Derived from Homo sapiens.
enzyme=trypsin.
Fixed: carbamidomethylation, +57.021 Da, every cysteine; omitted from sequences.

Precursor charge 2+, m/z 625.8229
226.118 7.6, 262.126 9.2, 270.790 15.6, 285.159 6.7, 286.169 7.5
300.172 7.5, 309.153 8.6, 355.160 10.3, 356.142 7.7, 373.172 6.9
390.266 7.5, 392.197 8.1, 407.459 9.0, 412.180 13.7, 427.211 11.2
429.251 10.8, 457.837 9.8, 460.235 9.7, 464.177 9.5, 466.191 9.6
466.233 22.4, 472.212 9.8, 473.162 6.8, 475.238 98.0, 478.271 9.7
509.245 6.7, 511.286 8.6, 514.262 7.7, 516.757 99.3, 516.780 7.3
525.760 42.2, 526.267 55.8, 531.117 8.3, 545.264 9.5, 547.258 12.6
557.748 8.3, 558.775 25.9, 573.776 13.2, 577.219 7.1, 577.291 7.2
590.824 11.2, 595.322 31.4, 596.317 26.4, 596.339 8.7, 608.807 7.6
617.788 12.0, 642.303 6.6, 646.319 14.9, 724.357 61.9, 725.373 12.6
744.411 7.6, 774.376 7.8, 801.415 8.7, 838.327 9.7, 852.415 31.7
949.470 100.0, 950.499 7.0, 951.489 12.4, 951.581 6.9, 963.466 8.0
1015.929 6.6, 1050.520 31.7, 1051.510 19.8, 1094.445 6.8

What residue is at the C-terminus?
It is arginine (R).

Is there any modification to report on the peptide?
No modifications to list.

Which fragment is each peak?
595.322 [y5]; 724.357 [y6 +E]; 852.415 [y7 +Q]; 949.470 [y8 +P]; 475.238 [y8++]; 1050.520 [y9 +T]; 525.760 [y9++]; 466.233 [y8-H2O++]; 516.757 [y9-H2O++]; 226.118 [internal PQ]; 355.160 [internal PQE]; 412.180 [internal PQEG]

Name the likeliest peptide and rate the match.
VTTPQEGYISR (99%)

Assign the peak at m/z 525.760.
The peak at m/z 525.760 is the ion y9++, which here means the last 9 residues (TPQEGYISR), charge 2+.